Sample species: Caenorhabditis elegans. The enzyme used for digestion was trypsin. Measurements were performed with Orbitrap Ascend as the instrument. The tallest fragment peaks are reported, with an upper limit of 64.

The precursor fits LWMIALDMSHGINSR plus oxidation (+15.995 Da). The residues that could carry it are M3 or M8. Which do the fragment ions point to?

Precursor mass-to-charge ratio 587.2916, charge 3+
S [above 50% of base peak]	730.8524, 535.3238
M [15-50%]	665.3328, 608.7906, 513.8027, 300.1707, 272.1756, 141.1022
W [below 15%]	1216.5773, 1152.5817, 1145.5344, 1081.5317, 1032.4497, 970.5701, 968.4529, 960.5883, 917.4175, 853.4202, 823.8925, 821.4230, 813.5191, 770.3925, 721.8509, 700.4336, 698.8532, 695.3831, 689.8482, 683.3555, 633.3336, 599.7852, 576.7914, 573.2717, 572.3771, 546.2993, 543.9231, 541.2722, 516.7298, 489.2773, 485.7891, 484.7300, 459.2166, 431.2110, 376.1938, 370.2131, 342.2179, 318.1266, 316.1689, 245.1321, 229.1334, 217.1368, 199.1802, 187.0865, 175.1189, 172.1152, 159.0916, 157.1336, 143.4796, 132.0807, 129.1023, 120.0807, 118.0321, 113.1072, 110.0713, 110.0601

Site assignment: M8 (LWMIALDM[+15.9949]SHGINSR). y10++ at 573.2717, y11++ at 608.7906 and y12++ at 665.3328 can be explained by M8 but not by M3.

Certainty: high
Fragment matches:
* 110.0713 = imm(H)
* 159.0916 = imm(W)
* 175.1189 = y1
* 217.1368 = int MI-CO
* 245.1321 = int MI
* 272.1756 = a2
* 300.1707 = b2
* 316.1689 = int MIA
* 318.1266 = int WM
* 376.1938 = y3
* 431.2110 = b3
* 459.2166 = y8++
* 484.7300 = y9-CH4SO++
* 489.2773 = y4
* 516.7298 = y9++
* 541.2722 = y10-CH4SO++
* 546.2993 = y5
* 573.2717 = y10++
* 576.7914 = y11-CH4SO++
* 599.7852 = y11-H2O++
* 608.7906 = y11++
* 633.3336 = y12-CH4SO++
* 665.3328 = y12++
* 683.3555 = y6
* 698.8532 = y13-CH4SO++
* 721.8509 = y13-H2O++
* 730.8524 = y13++
* 770.3925 = y7
* 823.8925 = y14++
* 917.4175 = y8
* 968.4529 = y9-CH4SO
* 1032.4497 = y9
* 1081.5317 = y10-CH4SO
* 1145.5344 = y10
* 1152.5817 = y11-CH4SO
* 1216.5773 = y11